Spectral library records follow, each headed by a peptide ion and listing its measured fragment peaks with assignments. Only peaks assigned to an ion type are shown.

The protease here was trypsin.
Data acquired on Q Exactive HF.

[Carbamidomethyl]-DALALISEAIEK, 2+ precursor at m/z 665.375
102.056,"55" "E immonium"
129.103,"75" "y1-H2O"
130.086,"34" "y1-NH3"
145.061,"184" "a1"
147.113,"80" "y1"
157.134,"43" "internal-AL-CO"
173.056,"36" "b1"
185.129,"73" "internal-AL"
201.124,"33" "internal-IS"
215.140,"66" "internal-IE-CO"
216.098,"841" "a2"
243.135,"32" "internal-IE"
244.093,"1000" "b2"
258.145,"55" "y2-H2O"
276.156,"95" "y2"
288.120,"85" "internal-SEA"
298.212,"55" "internal-LAL"
329.184,"25" "a3"
339.169,"53" "b3-H2O"
357.178,"331" "b3"
389.242,"69" "y3"
401.204,"107" "internal-ISEA"
428.215,"234" "b4"
460.276,"71" "y4"
541.295,"48" "b5"
589.322,"46" "y5"
676.353,"191" "y6"
789.437,"194" "y7"
902.522,"189" "y8"
973.559,"241" "y9"
1086.641,"126" "y10"
Conf.: 0.85